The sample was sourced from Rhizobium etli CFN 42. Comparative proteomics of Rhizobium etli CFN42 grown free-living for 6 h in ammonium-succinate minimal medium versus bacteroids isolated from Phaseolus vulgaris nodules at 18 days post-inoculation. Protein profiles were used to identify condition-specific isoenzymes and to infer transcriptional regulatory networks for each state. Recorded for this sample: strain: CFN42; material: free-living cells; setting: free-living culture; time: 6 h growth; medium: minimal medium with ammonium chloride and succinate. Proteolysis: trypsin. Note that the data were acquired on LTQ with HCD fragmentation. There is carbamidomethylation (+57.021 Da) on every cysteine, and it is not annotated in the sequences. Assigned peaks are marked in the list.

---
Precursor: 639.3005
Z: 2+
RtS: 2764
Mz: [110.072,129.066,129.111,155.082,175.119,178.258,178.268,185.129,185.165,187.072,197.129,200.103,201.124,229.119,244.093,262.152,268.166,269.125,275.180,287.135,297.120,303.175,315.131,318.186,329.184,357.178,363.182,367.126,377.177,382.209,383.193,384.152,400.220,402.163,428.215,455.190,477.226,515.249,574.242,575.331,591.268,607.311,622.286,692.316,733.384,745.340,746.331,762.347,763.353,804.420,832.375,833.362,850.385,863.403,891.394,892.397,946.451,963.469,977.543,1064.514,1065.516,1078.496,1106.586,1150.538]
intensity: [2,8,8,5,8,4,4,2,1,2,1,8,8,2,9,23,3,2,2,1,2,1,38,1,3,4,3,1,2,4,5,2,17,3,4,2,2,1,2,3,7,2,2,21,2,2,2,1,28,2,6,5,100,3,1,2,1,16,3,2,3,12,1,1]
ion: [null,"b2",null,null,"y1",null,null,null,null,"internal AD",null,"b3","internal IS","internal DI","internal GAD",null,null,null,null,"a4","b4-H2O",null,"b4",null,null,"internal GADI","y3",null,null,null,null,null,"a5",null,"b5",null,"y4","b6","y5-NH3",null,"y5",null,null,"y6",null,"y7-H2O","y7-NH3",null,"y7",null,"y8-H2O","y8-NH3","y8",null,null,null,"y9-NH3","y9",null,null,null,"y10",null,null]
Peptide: AGADISATNNGMR
Confidence in the match: secure
Lower-ranked matches: -
Mods: none
Formula: C49H84N18O20S
Calculated monoisotopic mass: 1276.5830 Da
Precursor error: +2.7 ppm
Intensity explained: 74%
Observed mass: 1276.586 Da